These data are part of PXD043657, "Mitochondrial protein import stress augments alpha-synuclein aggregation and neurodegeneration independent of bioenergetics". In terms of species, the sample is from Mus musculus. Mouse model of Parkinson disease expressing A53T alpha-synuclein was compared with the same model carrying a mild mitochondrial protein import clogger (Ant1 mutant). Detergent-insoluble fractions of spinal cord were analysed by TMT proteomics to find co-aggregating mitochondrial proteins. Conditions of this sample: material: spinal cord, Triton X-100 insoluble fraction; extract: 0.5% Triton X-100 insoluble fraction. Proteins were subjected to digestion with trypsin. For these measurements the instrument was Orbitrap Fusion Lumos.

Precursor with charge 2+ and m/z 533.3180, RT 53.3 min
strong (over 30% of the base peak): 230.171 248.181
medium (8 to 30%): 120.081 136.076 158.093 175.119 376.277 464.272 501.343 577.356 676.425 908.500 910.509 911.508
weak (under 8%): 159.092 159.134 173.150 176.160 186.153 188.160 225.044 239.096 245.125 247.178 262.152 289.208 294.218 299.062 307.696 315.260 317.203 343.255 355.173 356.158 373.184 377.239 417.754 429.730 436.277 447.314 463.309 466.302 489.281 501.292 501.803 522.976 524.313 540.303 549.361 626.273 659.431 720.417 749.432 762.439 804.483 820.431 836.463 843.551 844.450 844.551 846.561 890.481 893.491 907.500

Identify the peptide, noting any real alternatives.
[TMT6plex]-SFLVQSR
Certainty: secure, 98%
Other possibilities: nothing close

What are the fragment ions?
120.081: immonium F
158.093: y1-NH3
175.119: y1
230.171: intact tag
245.125: y2-NH3
262.152: y2
289.208: a1
317.203: b1
373.184: y3-NH3
436.277: a2
464.272: b2
489.281: y4
524.313: precursor-H2O++
549.361: a3
577.356: b3
676.425: b4
749.432: y6
804.483: b5

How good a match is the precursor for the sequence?
Against the calculated m/z of 533.3163, the error is +3.1 ppm.

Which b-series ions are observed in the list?
b1, b2, b3, b4 and b5.